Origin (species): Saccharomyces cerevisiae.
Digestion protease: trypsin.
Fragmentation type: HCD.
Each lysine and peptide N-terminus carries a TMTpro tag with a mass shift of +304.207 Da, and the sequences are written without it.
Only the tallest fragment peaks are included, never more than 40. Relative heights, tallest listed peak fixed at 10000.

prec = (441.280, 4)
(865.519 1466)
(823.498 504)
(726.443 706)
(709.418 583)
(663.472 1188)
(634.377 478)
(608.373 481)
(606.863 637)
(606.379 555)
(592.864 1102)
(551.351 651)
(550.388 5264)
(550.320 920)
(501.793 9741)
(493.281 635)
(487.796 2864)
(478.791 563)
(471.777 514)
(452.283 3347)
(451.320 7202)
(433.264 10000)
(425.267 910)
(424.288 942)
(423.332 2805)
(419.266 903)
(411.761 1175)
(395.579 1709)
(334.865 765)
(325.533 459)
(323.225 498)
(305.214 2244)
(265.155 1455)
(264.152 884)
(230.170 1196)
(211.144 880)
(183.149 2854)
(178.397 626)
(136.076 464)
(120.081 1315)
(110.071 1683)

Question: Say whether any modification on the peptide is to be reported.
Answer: No, there is none to report.

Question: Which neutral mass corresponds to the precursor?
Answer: A neutral mass of 1761.091 Da follows from (m/z − 1.00728) × 4.

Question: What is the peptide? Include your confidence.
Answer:
1) FVGTRHPLVK, probability 0.99

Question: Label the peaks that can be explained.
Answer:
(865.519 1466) b5
(823.498 504) n/a
(726.443 706) n/a
(709.418 583) b4
(663.472 1188) y3
(634.377 478) n/a
(608.373 481) b3
(606.863 637) b8^2
(606.379 555) y8^2
(592.864 1102) n/a
(551.351 651) b2
(550.388 5264) y2
(550.320 920) b7^2
(501.793 9741) b6^2
(493.281 635) b6-NH3^2
(487.796 2864) n/a
(478.791 563) n/a
(471.777 514) n/a
(452.283 3347) b1
(451.320 7202) y1
(433.264 10000) b5^2
(425.267 910) n/a
(424.288 942) a1
(423.332 2805) n/a
(419.266 903) n/a
(411.761 1175) n/a
(395.579 1709) n/a
(334.865 765) b6^3
(325.533 459) n/a
(323.225 498) n/a
(305.214 2244) tag ion
(265.155 1455) n/a
(264.152 884) n/a
(230.170 1196) n/a
(211.144 880) int PL
(183.149 2854) int PL-CO
(178.397 626) n/a
(136.076 464) n/a
(120.081 1315) immonium F
(110.071 1683) immonium H

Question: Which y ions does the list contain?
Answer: y1, y2, y3 and y8.

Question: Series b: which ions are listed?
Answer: b1, b2, b3, b4, b5, b6, b7 and b8.